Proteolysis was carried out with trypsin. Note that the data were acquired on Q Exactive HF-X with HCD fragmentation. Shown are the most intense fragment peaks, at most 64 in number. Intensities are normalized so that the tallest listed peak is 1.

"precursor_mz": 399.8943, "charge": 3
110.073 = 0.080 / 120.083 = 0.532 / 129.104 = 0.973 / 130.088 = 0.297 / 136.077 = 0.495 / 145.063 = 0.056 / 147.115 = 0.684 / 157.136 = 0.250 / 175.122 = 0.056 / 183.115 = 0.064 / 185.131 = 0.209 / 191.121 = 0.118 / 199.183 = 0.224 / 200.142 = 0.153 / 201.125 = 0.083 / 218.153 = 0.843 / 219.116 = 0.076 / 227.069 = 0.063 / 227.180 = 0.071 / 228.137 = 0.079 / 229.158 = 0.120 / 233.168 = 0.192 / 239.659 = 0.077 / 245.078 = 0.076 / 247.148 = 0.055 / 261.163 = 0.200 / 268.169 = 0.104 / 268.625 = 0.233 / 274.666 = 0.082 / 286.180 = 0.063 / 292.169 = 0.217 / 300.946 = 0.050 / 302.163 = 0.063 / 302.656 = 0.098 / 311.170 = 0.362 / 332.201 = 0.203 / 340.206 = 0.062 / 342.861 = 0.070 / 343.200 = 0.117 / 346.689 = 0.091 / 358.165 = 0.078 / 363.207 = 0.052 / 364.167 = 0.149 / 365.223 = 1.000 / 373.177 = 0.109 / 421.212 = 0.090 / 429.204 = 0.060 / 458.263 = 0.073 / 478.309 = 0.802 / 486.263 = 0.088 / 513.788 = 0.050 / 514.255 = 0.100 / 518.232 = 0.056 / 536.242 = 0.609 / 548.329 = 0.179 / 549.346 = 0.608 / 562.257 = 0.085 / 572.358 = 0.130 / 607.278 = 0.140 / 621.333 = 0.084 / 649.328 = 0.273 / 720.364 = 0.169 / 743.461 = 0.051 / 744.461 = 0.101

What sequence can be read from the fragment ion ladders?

With m/z 399.8943 and charge 3+, the precursor has a neutral mass of 1196.661 Da.

The y-ion series, read from the C-terminus, with a start of 19.018 (water plus a proton):
y1 147.115: +128.097 = K
y2 218.153: +71.038 = A
y3 365.223: +147.070 = F
y4 478.309: +113.086 = L/I
y5 549.346: +71.037 = A
Remaining mass between the last y ion and MH+: 648.32 = an unresolved gap

b series (read from the N-terminus; start 1.007, a proton):
b2 292.169: +291.162 = a gap that may be K + Y (this step gives no order)
b3 421.212: +129.043 = E
b4 536.242: +115.030 = D
b5 649.328: +113.086 = L/I
b6 720.364: +71.036 = A

That gives {291.162}EDLALFAK; these steps do not settle the rest. Mass does not tell L from I, so L stands for either.

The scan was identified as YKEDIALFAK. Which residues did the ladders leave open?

YK accounts for the 291.162 gap (calc. 291.158).
The peptide's calculated mass is 1196.644 Da.

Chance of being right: 0.99
Peak labels: 120.083 imm F | 129.104 y1-H2O | 130.088 y1-NH3 | 136.077 imm Y | 147.115 y1 | 157.136 internal IA-CO | 183.115 y3^2 | 185.131 internal IA | 191.121 internal FA-CO | 200.142 y2-H2O | 201.125 y2-NH3 | 218.153 y2 | 219.116 internal FA | 227.069 internal ED-H2O | 233.168 internal LF-CO | 239.659 y4^2 | 245.078 internal ED | 261.163 internal LF | 268.625 b4^2 | 292.169 b2 | 332.201 internal ALF | 358.165 internal EDI | 365.223 y3 | 373.177 internal KED | 421.212 b3 | 429.204 internal EDIA | 478.309 y4 | 486.263 internal KEDI | 518.232 b4-H2O | 536.242 b4 | 549.346 y5 | 621.333 a5 | 649.328 b5 | 720.364 b6